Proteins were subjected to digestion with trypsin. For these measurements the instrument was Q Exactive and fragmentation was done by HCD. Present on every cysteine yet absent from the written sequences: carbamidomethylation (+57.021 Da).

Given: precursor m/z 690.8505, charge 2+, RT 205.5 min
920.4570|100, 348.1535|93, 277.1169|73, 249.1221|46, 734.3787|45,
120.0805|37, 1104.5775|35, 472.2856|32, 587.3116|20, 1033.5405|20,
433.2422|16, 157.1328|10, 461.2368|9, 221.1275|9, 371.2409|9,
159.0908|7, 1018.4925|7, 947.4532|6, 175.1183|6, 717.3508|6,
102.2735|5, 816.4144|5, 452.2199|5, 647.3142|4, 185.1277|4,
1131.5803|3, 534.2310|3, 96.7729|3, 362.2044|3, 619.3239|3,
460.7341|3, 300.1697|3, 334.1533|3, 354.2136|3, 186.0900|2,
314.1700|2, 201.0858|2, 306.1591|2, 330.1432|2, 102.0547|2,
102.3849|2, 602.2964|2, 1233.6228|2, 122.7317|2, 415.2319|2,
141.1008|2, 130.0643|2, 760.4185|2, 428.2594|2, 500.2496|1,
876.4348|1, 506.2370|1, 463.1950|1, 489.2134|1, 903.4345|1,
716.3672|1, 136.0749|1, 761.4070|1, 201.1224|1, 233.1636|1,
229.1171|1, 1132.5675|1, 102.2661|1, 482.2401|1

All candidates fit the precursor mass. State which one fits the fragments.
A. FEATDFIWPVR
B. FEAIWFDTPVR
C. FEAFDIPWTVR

Best fit: B
Ion types: b and y; matched: 7 for A, 14 for B and 6 for C.

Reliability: near certain, 99%
Peak identities: 102.0547 = imm. E, 120.0805 = imm. F, 157.1328 = internal AI-CO, 159.0908 = imm. W, 175.1183 = y1, 185.1277 = internal AI, 201.0858 = internal EA, 249.1221 = a2, 277.1169 = b2, 300.1697 = internal IW, 306.1591 = internal WF-CO, 314.1700 = internal EAI, 330.1432 = b3-H2O, 334.1533 = internal WF, 348.1535 = b3, 354.2136 = y3-NH3, 371.2409 = y3, 433.2422 = a4, 452.2199 = y7-NH3++, 460.7341 = y7++, 461.2368 = b4, 472.2856 = y4, 500.2496 = internal EAIW, 587.3116 = y5, 619.3239 = a5, 647.3142 = b5, 716.3672 = y6-H2O, 717.3508 = y6-NH3, 734.3787 = y6, 903.4345 = y7-NH3, 920.4570 = y7, 1033.5405 = y8, 1104.5775 = y9, 1233.6228 = y10